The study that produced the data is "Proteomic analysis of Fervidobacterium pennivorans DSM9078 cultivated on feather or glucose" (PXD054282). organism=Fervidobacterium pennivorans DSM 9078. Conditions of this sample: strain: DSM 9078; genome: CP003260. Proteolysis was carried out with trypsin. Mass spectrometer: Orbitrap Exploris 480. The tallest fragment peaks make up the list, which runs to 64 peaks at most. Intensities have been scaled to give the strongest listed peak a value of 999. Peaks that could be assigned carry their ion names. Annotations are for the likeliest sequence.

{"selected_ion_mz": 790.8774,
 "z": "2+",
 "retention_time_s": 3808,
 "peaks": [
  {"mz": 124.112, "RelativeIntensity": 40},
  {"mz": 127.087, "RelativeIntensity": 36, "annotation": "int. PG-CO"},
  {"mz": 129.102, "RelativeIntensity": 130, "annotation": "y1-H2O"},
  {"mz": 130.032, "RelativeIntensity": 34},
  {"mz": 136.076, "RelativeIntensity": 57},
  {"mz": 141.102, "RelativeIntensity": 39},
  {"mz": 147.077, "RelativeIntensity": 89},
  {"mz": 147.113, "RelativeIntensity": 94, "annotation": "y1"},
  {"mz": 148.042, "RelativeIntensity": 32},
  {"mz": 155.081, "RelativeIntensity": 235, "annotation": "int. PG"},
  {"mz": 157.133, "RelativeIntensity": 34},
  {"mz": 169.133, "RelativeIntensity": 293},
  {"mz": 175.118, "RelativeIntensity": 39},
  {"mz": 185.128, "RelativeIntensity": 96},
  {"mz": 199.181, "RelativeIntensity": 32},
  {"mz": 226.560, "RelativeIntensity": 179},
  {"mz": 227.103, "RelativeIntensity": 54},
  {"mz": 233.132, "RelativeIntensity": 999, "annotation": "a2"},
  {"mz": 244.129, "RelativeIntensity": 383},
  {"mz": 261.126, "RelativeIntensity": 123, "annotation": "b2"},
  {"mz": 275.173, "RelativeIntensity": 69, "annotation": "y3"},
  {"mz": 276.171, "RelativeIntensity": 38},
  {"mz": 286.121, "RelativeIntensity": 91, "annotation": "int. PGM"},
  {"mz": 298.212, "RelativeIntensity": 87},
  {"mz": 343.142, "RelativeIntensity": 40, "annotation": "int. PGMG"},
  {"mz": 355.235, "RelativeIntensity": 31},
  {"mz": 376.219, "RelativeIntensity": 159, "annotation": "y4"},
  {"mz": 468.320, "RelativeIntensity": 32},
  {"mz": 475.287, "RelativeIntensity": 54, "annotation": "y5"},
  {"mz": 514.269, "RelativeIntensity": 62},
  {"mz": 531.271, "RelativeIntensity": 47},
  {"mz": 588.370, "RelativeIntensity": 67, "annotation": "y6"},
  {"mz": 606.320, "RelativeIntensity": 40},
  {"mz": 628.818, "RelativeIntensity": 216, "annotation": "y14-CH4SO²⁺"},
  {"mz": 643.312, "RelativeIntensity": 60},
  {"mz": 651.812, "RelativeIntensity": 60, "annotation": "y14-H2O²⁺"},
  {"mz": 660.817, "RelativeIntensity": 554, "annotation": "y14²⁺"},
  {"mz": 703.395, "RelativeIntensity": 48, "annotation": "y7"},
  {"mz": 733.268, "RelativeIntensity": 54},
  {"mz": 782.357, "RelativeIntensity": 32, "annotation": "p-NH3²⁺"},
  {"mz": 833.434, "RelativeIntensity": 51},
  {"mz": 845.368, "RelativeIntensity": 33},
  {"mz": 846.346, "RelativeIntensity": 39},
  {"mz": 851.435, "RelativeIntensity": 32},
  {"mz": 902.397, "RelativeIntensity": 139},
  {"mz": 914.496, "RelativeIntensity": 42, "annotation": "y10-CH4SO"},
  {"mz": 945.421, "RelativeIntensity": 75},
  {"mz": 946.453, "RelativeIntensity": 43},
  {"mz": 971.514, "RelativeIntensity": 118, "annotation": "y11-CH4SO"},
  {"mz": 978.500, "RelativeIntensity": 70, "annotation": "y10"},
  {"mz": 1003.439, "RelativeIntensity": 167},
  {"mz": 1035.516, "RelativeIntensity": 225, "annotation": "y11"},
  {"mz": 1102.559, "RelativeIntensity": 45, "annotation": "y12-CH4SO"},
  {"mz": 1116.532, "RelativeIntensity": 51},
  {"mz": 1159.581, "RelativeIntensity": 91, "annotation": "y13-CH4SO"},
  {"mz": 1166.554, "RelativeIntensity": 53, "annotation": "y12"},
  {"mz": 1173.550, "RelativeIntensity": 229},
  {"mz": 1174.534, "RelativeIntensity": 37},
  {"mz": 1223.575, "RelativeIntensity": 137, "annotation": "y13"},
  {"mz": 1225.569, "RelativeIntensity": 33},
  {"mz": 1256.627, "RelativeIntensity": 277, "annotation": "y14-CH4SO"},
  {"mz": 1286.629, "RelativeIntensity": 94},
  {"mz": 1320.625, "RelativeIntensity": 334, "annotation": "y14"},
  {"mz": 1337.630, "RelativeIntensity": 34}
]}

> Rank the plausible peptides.
M(+15.99)IPGMGGAM(+15.99)DLVTGAK, 0.99

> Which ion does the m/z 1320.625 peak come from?
You are looking at y14 at m/z 1320.625, which corresponds to the last 14 residues (PGMGGAMDLVTGAK), charge 1+.